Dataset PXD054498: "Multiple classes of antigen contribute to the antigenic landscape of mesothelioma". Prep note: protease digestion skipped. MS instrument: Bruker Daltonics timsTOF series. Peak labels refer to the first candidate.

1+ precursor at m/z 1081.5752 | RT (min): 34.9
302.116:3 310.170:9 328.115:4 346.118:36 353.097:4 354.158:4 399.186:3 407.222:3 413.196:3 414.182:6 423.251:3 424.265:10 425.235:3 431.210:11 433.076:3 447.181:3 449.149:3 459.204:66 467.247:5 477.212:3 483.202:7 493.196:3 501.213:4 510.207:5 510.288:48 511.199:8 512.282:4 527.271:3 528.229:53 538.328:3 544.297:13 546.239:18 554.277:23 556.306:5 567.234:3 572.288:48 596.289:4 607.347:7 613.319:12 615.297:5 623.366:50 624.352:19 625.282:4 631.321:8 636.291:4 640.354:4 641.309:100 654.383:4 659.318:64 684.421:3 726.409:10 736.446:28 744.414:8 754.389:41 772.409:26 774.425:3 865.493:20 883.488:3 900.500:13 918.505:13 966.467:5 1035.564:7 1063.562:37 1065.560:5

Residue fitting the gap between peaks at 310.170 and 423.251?
Subtraction gives 113.081, which matches the residue mass of leucine or isoleucine (L/I) (113.084).

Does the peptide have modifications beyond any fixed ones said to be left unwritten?
No modification to report.

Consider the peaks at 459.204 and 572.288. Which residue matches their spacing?
The match is leucine or isoleucine (L/I): gap 113.084, residue mass 113.084.

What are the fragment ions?
310.17: y2 +KY | 423.25: y3 +L | 510.29: y4 +S | 623.37: y5 +L | 736.45: y6 +L | 865.49: y7 +E | 346.12: b3 +SEE | 459.20: b4 +L | 572.29: b5 +L | 659.32: b6 +S | 772.41: b7 +L | 900.50: b8 +K | 554.28: b5-H2O | 641.31: b6-H2O | 754.39: b7-H2O | 883.49: b8-NH3 | 431.21: a4 | 544.30: a5 | 631.32: a6 | 744.41: a7 | 1063.56: parent-H2O

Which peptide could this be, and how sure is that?
SEELLSLKY, 99%

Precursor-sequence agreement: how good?
With a calculated m/z of 1081.5776, the error comes to -2.2 ppm.

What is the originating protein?
Protein C-ets-1 (ETS1, P14921), residues 193 to 201.

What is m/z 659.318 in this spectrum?
m/z 659.318 = b6; the first 6 residues (SEELLS), charge 1+.